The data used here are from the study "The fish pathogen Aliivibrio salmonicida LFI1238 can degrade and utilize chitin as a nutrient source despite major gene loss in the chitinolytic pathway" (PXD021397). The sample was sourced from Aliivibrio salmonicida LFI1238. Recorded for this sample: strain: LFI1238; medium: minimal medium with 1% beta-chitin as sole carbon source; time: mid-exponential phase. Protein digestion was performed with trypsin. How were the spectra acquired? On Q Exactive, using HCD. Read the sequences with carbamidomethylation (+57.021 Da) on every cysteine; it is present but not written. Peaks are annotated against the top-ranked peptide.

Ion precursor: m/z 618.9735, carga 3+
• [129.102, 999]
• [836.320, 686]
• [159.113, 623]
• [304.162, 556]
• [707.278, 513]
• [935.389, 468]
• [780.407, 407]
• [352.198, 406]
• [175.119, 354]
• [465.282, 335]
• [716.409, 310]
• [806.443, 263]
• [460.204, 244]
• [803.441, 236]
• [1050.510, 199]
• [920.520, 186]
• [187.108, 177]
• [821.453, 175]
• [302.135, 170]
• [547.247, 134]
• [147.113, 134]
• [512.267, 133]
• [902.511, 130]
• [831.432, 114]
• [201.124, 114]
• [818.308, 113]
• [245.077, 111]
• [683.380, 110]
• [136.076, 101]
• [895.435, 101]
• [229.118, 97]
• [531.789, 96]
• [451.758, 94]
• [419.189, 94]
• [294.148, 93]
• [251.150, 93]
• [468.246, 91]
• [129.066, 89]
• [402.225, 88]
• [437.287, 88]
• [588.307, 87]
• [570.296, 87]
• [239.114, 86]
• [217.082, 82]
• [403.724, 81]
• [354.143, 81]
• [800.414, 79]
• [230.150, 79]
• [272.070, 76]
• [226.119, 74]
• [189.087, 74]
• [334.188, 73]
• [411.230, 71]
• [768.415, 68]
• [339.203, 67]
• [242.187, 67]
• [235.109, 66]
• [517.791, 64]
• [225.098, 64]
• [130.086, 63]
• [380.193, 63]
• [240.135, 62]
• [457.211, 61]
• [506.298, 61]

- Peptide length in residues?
  It has 16 residues.

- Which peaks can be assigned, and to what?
  y1	175.119
internal TV	201.124
internal DE-CO	217.082
internal VE	229.118
internal TH	239.114
internal DE	245.077
internal HL	251.150
y2	304.162
b3-H2O	334.188
b3	352.198
y5 2+	354.143
b8-H2O 2+	402.225
b8 2+	411.230
y3	419.189
a4	437.287
b9-H2O 2+	451.758
b4	465.282
y4	547.247
y5	707.278
b8-H2O	803.441
y6-H2O	818.308
b8	821.453
y6	836.320
b9-H2O	902.511
b9	920.520
y7	935.389

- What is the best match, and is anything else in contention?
  ITHLPTGTVVECQDER
Confidence in the match: 99%

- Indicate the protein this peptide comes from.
  Peptide chain release factor 1 (prfA, B6EHH5), residues 248 to 263.

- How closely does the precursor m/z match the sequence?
  The calculated m/z comes out at 618.9720, for an error of +2.4 ppm.